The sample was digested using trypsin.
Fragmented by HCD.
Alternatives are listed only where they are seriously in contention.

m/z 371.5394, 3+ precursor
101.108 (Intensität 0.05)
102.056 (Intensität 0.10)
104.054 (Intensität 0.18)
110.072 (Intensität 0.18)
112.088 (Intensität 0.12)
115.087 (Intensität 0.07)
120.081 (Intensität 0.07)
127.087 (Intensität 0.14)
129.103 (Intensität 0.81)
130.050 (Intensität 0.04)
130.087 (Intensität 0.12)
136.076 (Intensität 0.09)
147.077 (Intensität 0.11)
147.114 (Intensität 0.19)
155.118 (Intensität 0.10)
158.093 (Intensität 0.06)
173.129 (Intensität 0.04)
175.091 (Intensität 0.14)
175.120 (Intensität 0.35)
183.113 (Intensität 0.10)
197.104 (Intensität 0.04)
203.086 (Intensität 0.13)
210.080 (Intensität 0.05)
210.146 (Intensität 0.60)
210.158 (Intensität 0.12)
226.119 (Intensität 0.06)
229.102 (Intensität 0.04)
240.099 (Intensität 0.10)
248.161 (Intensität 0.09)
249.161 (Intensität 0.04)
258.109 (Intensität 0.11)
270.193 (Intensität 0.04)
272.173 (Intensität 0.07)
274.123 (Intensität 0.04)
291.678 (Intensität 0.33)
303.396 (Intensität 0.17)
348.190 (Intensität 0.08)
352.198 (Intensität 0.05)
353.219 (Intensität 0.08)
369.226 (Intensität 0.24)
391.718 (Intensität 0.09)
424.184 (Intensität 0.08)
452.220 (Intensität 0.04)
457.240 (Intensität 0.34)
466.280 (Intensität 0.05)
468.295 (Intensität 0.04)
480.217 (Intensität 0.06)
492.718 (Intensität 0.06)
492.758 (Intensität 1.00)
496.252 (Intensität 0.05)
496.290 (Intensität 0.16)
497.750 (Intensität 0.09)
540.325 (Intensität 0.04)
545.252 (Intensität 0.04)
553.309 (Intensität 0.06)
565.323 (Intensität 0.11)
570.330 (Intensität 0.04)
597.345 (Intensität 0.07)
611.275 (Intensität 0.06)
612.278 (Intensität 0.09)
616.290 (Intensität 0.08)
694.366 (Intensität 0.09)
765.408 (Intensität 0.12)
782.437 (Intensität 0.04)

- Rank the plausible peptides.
  KAMAEGRPPR [almost certain, 99%]

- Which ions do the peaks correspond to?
  175.120 [y1], 272.173 [y2], 369.226 [y3], 291.678 [y5^2], 782.437 [y7], 391.718 [y7^2], 457.240 [y8^2], 492.758 [y9^2], 158.093 [y1-NH3], 352.198 [y3-NH3], 565.323 [y5-NH3], 694.366 [y6-NH3], 765.408 [y7-NH3], 183.113 [b2-NH3], 101.108 [a1], 240.099 [internal AEG-H2O], 258.109 [internal AEG], 274.123 [internal AMA], 102.056 [immonium E], 104.054 [immonium M], 112.088 [immonium R-NH3]